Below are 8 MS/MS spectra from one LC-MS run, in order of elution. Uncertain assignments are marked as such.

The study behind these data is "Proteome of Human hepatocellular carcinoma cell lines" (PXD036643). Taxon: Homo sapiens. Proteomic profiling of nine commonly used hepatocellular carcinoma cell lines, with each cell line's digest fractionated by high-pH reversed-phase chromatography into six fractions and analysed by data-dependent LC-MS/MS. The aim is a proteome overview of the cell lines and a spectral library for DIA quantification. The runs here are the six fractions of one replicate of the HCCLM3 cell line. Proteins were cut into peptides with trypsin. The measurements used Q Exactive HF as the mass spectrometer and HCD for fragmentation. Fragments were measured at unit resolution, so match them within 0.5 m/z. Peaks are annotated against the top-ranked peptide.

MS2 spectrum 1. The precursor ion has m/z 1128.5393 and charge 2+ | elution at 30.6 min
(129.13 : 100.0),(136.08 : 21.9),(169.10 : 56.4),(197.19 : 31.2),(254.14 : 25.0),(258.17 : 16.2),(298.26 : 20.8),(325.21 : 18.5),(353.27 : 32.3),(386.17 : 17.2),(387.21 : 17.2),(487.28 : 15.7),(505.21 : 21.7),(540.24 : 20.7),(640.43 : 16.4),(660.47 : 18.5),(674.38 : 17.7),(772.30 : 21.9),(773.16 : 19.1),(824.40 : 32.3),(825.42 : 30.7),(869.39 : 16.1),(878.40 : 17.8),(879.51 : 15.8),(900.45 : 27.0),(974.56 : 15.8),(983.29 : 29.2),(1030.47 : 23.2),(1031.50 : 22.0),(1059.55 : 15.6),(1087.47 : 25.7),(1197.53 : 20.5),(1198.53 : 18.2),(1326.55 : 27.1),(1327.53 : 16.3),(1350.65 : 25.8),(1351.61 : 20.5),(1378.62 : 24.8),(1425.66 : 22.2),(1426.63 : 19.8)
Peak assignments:
298.26  y2
640.43  y5
900.45  y7
1197.53  y9
1326.55  y10
1425.66  y11
983.29  y16++
1059.55  b9
129.13  y1-H2O
1198.53  y9 isotope
1327.53  y10 isotope
1426.63  y11 isotope
Candidate peptides:
- YKPVTNQVEC[Carbamidomethyl]HPYLTQEK and a sodium ion in place of a proton (+21.982 Da), position not fixed by the fragments (40%)

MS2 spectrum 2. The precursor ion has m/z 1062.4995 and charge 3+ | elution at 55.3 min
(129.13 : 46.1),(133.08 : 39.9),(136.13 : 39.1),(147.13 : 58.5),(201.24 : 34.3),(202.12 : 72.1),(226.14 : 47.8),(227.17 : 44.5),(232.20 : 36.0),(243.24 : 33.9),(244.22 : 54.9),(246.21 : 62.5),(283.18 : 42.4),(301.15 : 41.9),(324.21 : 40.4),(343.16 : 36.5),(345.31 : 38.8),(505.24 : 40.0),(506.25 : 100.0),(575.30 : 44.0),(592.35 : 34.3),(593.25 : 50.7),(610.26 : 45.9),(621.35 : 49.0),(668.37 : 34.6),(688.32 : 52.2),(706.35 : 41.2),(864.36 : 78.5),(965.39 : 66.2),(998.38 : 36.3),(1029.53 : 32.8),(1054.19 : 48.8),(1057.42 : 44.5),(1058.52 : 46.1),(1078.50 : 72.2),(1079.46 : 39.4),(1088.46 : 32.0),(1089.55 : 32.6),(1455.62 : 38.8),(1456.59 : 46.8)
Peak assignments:
147.13  y1
506.25  y4
621.35  y5
864.36  y8
965.39  y9
1078.50  y10
610.26  b6
1054.19  b21++
129.13  y1-H2O
593.25  b6-NH3
1079.46  y10 isotope
Candidate peptides:
- GTEGHQGPLTC[Carbamidomethyl]VAANQDGSLILTGSVDC[Carbamidomethyl]QAK as its M+1 isotope (35%)
- GTEGHQGPLTC[Carbamidomethyl]VAAN[Deamidated]QDGSLILTGSVDC[Carbamidomethyl]QAK (30%)
- GTEGHQGPLTC[Carbamidomethyl]VAANQ[Deamidated]DGSLILTGSVDC[Carbamidomethyl]QAK (5%)

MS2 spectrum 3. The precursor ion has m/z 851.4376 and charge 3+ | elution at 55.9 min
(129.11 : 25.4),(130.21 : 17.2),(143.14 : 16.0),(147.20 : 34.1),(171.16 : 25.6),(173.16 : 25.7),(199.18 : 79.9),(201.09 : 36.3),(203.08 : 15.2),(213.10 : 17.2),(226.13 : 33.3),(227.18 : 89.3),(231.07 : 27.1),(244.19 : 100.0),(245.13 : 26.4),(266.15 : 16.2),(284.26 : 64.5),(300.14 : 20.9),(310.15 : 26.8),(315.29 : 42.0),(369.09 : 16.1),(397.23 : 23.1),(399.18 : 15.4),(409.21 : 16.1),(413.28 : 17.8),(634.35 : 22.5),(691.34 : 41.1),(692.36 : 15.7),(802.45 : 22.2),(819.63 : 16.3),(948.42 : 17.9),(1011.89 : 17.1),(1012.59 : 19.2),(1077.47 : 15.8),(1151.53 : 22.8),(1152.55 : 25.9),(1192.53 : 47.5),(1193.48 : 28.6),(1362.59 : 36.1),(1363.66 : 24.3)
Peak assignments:
147.20  y1
244.19  y2
315.29  y3
819.63  y15++
1011.89  y19++
201.09  b2
129.11  y1-H2O
226.13  y2-H2O
227.18  y2-NH3
284.26  b3-H2O
413.28  b4-H2O
173.16  a2
Candidate peptides:
- ISTEVGITNVDLSTVDKDQSIAPK with a sodium ion in place of a proton (+21.982 Da) (unlocalised) (40%)

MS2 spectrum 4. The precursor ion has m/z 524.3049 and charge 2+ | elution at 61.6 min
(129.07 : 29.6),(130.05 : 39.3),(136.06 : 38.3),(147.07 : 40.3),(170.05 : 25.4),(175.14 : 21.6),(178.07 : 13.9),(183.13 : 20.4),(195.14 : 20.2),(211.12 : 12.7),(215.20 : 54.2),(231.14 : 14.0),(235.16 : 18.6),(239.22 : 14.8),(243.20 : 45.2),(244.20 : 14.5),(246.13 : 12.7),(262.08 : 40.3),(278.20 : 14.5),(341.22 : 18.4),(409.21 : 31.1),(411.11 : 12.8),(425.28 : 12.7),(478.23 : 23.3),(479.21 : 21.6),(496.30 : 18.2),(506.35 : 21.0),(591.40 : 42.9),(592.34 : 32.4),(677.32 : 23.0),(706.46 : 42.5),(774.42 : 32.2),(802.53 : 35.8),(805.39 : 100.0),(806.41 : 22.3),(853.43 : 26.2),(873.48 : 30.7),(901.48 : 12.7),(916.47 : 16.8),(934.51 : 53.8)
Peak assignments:
147.07  y1
246.13  y2
706.46  y6
805.39  y7
934.51  y8
243.20  b2
802.53  b7
901.48  b8
129.07  y1-H2O
341.22  y3-H2O
916.47  y8-H2O
215.20  a2
806.41  y7 isotope
Candidate peptides:
- LEVDIPLVK plus a sodium ion in place of a proton (+21.982 Da), site not determined (90%)
Species: Homo sapiens

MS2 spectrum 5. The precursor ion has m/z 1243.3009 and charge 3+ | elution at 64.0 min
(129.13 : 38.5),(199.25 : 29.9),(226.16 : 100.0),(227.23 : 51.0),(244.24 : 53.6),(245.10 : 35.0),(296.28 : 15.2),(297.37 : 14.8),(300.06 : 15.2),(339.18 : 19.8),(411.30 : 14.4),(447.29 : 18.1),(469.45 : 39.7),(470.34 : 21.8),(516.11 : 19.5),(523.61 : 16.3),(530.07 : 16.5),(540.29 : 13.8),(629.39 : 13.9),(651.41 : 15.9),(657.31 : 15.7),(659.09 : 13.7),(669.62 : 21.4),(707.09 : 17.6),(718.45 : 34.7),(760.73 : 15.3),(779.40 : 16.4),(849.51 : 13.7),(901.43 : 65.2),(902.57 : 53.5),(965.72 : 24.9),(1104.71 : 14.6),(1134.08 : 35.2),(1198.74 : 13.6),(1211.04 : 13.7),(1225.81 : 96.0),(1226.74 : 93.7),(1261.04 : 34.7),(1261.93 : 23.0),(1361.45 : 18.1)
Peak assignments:
849.51  y8
244.24  b4++
Candidate peptides:
- LEEDINSSMTNSTAASRPPVTLRLVVPATQC[Carbamidomethyl]GSLI (40%)

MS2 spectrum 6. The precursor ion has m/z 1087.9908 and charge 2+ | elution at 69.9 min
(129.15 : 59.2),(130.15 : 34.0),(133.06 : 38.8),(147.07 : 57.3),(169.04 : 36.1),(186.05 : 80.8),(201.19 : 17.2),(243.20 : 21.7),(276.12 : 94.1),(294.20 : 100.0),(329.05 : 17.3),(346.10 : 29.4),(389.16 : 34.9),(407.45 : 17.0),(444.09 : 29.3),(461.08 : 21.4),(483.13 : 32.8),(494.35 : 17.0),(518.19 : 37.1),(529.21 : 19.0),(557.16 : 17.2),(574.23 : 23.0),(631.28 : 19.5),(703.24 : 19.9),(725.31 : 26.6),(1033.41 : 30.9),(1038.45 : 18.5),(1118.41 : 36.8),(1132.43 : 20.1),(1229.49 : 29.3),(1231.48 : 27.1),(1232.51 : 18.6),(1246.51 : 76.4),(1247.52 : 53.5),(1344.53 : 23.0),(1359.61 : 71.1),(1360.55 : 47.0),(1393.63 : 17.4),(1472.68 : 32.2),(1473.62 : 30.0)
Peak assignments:
147.07  y1
294.20  y2
494.35  y4
1033.41  y8
1132.43  y9
1246.51  y10
1359.61  y11
1472.68  y12
186.05  b2
346.10  b3
461.08  b4
574.23  b5
703.24  b6
129.15  y1-H2O
276.12  y2-H2O
389.16  y3-H2O
1229.49  y10-NH3
169.04  b2-NH3
329.05  b3-NH3
444.09  b4-NH3
557.16  b5-NH3
1247.52  y10 isotope
1360.55  y11 isotope
1473.62  y12 isotope
Candidate peptides:
- GQC[Carbamidomethyl]DLELINVC[Carbamidomethyl]NENSLFK + a sodium ion in place of a proton (+21.982 Da) (site open) (90%)
Species: Homo sapiens

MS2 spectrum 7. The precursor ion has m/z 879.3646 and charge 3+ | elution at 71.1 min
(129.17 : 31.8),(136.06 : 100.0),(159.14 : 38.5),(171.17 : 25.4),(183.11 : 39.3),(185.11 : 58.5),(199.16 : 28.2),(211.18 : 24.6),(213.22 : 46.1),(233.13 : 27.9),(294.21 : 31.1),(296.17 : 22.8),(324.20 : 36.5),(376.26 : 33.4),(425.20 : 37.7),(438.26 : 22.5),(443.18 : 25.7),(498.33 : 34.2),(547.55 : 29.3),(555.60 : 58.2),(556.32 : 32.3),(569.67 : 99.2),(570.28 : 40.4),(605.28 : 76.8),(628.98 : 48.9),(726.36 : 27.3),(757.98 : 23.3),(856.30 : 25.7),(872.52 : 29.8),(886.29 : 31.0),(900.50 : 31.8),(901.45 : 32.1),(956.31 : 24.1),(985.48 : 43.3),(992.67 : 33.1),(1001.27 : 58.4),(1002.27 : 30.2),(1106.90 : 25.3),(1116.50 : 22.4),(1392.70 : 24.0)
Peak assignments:
294.21  y2
425.20  y3
726.36  y5
1116.50  y8
376.26  b3
1001.27  b9
605.28  b11++
1106.90  b19++
129.17  y1-H2O
856.30  b7-NH3
185.11  a2
213.22  b2 or y3++
569.67  b10++ or y14+++
956.31  y7 or b17++
136.06  Y immonium
159.14  W immonium
1002.27  b9 isotope
Candidate peptides:
- DPYEAC[Carbamidomethyl]DGAHAVVIC[Carbamidomethyl]TEWDMFK plus a sodium ion in place of a proton (+21.982 Da), site not determined (40%)

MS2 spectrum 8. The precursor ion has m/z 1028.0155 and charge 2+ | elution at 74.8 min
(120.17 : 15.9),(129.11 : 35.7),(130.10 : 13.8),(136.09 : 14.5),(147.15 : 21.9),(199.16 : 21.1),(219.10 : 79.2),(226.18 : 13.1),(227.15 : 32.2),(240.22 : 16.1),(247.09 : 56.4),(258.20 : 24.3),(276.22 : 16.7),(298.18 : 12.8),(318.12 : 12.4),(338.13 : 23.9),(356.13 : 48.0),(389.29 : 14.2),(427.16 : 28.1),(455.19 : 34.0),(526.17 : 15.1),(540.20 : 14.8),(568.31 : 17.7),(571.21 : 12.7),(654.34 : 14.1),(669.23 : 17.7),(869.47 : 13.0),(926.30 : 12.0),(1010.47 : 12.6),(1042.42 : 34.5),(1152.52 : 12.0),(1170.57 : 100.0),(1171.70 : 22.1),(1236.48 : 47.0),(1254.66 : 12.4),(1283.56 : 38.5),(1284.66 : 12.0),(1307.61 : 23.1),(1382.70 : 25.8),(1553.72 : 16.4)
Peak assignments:
147.15  y1
276.22  y2
389.29  y3
926.30  y8
1170.57  y10
1283.56  y11
1382.70  y12
869.47  y15++
247.09  b2
318.12  b3
1553.72  b14
129.11  y1-H2O
258.20  y2-H2O
1152.52  y10-H2O
526.17  b5-H2O
219.10  a2
1171.70  y10 isotope
1284.66  y11 isotope
Candidate peptides:
- FVAPEEVLPFTEGDILEK + a sodium ion in place of a proton (+21.982 Da) (site open) (90%)
Species: Homo sapiens